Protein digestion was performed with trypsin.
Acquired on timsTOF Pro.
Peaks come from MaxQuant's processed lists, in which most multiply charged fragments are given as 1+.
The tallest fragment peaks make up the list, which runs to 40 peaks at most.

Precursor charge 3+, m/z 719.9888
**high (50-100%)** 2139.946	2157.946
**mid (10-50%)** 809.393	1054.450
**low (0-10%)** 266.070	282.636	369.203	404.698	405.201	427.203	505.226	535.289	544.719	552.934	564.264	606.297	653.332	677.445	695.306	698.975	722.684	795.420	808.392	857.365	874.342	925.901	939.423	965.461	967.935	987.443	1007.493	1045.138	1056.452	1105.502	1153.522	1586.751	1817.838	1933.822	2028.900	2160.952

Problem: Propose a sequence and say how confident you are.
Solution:
- EPDC(cam)FKDIVN(deam)MLMHHDR	almost certain

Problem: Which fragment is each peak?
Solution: y4++ 282.636; y6++ 404.698; y3 427.203; y4 564.264; y5 695.306; y6 808.392; b14-H2O++ 857.365; b7-H2O 874.342; b15-H2O++ 925.901; y7 939.423; b8-H2O 987.443; y8 1054.450; y9 1153.522; y16 2028.900; precursor 2157.946

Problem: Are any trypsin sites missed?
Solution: 1 missed: after K6.

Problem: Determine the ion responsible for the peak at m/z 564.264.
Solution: Ion: y4. m/z: 564.264. Corresponds to the last 4 residues (HHDR), charge 1+.